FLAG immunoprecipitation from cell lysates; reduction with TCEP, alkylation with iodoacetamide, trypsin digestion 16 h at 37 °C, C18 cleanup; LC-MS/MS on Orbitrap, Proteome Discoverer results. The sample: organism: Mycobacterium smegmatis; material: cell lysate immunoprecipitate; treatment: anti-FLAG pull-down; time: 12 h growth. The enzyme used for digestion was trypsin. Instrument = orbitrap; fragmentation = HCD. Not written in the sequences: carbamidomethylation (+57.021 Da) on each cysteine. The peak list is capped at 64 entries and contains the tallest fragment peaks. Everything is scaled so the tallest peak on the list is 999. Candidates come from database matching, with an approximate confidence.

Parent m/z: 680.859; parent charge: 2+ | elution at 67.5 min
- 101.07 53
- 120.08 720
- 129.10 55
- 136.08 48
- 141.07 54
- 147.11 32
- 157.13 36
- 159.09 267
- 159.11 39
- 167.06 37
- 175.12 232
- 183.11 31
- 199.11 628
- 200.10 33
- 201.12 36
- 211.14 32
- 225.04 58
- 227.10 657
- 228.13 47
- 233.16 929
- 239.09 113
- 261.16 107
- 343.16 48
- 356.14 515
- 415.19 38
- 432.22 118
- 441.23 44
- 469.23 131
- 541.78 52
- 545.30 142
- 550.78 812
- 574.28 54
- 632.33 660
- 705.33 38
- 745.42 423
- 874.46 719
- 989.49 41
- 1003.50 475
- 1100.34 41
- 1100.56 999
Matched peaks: [(1100.56, "y9"), (233.16, "a2"), (550.78, "y9²⁺"), (120.08, "Imm-F"), (874.46, "y7"), (632.33, "y5"), (227.10, "int. PE"), (199.11, "int. PE-CO"), (356.14, "int. PEE"), (1003.50, "y8"), (745.42, "y6"), (175.12, "y1"), (545.30, "y4"), (469.23, "int. IPEE"), (432.22, "y3"), (261.16, "b2"), (101.07, "Imm-Q"), (541.78, "y9-H2O²⁺"), (415.19, "y3-NH3"), (201.12, "int. IS"), (211.14, "int. IP"), (183.11, "int. IS-H2O")]
Candidates:
1. FIPEEISIQER, 99%
Calculated mass: 1359.7034 Da | Share of listed intensity explained: 89% | Bond coverage: 8 of 10 | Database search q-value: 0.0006 | Measured neutral mass: 1359.703 Da | Order not fixed by the main ion series: F1-I2, Q9-E10